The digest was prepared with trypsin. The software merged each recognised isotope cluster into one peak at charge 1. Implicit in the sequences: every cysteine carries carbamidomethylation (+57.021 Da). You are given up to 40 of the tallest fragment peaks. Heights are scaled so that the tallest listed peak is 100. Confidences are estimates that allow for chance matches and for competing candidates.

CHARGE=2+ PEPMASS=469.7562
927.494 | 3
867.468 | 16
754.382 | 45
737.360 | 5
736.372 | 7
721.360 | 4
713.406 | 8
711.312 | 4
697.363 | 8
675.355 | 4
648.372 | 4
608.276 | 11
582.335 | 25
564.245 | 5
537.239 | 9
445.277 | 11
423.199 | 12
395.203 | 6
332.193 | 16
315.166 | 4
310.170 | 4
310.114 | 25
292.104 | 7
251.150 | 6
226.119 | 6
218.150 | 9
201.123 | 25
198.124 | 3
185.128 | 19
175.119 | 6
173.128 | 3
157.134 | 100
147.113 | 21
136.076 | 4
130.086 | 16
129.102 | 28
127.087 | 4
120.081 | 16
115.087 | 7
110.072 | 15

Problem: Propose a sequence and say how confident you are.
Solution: ALGDHLNAK
Posterior probability: 99%

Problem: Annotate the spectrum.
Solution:
- 110.072: Imm-H
- 129.102: y1-H2O
- 130.086: y1-NH3
- 147.113: y1
- 157.134: a2
- 185.128: b2
- 201.123: y2-NH3
- 218.150: y2
- 251.150: int(HL)
- 310.114: int(GDH)
- 315.166: y3-NH3
- 332.193: y3
- 423.199: int(LGDH)
- 445.277: y4
- 582.335: y5
- 697.363: y6
- 721.360: b7
- 736.372: y7-H2O
- 737.360: y7-NH3
- 754.382: y7
- 867.468: y8